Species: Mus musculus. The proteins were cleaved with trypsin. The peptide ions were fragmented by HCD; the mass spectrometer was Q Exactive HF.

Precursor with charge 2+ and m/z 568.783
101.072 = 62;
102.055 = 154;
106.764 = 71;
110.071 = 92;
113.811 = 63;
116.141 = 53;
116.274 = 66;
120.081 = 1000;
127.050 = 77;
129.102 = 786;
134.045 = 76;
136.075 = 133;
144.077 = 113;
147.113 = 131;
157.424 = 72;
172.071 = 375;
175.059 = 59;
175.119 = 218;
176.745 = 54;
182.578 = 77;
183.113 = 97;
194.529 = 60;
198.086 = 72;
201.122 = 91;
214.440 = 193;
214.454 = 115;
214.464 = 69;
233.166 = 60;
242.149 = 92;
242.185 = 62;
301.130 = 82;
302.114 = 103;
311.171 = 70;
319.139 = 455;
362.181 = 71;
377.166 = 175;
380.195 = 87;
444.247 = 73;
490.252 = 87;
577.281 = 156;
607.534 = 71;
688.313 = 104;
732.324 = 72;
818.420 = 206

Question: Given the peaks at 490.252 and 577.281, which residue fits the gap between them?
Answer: A difference of 87.029 is observed; it matches serine (S), residue mass 87.032.

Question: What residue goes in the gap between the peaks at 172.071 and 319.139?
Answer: The spacing of 147.068 matches phenylalanine (F), whose residue mass is 147.068.

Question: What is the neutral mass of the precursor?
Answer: From (m/z − 1.00728) × 2 we get 1135.551 Da.

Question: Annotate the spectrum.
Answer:
imm(Q)	101.07
imm(F)	120.08
y1	134.05
a2	144.08
b2	172.07
SL-H2O internal	183.11
SL internal	201.12
IQ internal	242.15
LK internal	242.19
b3-H2O	301.13
b3-NH3	302.11
b3	319.14
y3	377.17
SLKD internal	444.25
y4	490.25
y5	577.28
y6-NH3	688.31
y7	818.42

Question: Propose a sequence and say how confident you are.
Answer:
1. NGFIQSLKDD [almost certain]